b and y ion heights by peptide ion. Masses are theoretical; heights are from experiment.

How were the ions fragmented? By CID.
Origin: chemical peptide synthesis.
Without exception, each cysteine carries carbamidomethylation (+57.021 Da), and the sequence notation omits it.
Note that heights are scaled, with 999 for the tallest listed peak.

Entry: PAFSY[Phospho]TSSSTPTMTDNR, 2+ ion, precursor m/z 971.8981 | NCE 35
289.162 50 y2
316.166 30 b3
403.198 10 b4
404.189 30 y3
505.237 130 y4
636.277 80 y5
646.227 40 b5
649.288 10 y12 2+
737.325 30 y6
747.275 60 b6
770.803 10 y13 2+
834.377 999 y7
887.853 80 y15 2+
921.339 60 b8
923.372 60 y16 2+
935.425 320 y8
1008.371 30 b9
1022.457 190 y9
1109.489 240 y10
1196.521 180 y11
1297.569 220 y12
1307.519 10 b12
1438.560 30 b13
1539.607 10 b14
1540.599 50 y13
1627.631 100 y14
1654.634 90 b15
1768.677 20 b16
1774.699 10 y15

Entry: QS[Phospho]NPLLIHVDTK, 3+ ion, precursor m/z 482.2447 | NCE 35
147.113 30 y1
248.160 989 y2
296.064 50 b2
300.161 60 y5 2+
356.703 190 y6 2+
363.187 30 y3
410.107 20 b3
413.245 370 y7 2+
462.256 100 y4
469.787 90 y8 2+
507.160 20 b4
518.313 460 y9 2+
541.773 210 b9 2+
575.335 80 y10 2+
599.315 999 y5
620.244 60 b5
649.811 30 b11 2+
658.834 30 y11 2+
712.399 150 y6
733.328 20 b6
825.483 70 y7

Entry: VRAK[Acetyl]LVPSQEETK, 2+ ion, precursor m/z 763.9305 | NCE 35
248.160 60 y2
377.203 20 y3
497.319 40 b4
506.246 40 y4
575.833 60 b10 2+
610.404 110 b5
634.304 20 y5
640.354 10 b11 2+
690.878 40 b12 2+
709.472 999 b6
714.396 20 y12 2+
721.336 20 y6
806.525 10 b7
818.389 639 y7
893.557 50 b8
917.457 80 y8
1021.615 120 b9
1030.542 40 y9
1150.658 180 b10
1200.647 10 y10
1271.684 60 y11
1279.700 380 b11
1380.748 100 b12

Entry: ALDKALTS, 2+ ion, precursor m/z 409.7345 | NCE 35
185.128 321 b2
207.098 119 y2
300.155 178 b3
317.674 24 y6 2+
320.182 24 y3
357.213 119 b7 2+
374.216 48 y7 2+
391.219 107 y4
428.250 24 b4
499.287 48 b5
519.314 59 y5
612.372 178 b6
634.341 999 y6
713.419 380 b7
747.425 24 y7